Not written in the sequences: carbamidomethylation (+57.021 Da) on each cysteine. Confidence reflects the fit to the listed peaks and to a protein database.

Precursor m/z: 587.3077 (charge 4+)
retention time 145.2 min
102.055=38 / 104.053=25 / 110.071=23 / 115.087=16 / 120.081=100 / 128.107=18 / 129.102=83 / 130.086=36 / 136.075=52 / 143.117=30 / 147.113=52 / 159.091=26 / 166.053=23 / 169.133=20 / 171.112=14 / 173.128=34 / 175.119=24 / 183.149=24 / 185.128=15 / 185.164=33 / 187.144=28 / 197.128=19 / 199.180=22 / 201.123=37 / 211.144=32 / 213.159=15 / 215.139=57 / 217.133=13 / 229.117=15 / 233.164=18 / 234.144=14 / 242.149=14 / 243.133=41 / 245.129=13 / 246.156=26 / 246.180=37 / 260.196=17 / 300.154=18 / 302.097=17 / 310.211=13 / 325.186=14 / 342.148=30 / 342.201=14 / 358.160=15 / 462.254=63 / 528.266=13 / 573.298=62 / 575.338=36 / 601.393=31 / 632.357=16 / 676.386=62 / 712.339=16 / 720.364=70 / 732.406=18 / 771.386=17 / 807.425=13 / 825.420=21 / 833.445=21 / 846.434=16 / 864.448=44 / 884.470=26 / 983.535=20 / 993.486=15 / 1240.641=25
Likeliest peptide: LEDVKDALVEAGIEGMTISEVK (confidence 99%)
Molecular formula: C101H172N24O37S
Calculated mass: 2345.2036 Da
Matched intensity: 45%
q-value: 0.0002
Annotation:
  102.055 imm(E)
  104.053 imm(M)
  129.102 y(1)-H2O+
  130.086 y(1)-NH3+
  147.113 y(1)+
  215.139 a(2)+
  242.149 AGI internal
  243.133 b(2)+
  246.180 y(2)+
  300.154 DAL internal
  342.201 LVE internal
  358.160 b(3)+
  462.254 y(4)+
  573.298 y(11)-H2O++
  575.338 y(5)+
  676.386 y(6)+
  771.386 b(7)+
  807.425 y(7)+
  846.434 y(8)-H2O+
  864.448 y(8)+
  884.470 b(8)+
  983.535 b(9)+
  993.486 y(9)+
  1240.641 b(12)+

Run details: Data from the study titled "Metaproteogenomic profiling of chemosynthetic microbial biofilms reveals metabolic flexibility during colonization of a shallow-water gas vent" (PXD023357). Sample conditions: organism: microbial mat metagenome (Epsilon- and Gammaproteobacteria); material: filamentous microbial biofilm; setting: shallow-water marine gas vent, about 3 m depth; extract: total protein, Laemmli buffer and urea, in-gel trypsin digest; method: label-free nanoLC-MS/MS, C18, Q Exactive HF, data-dependent acquisition. Protease used: trypsin.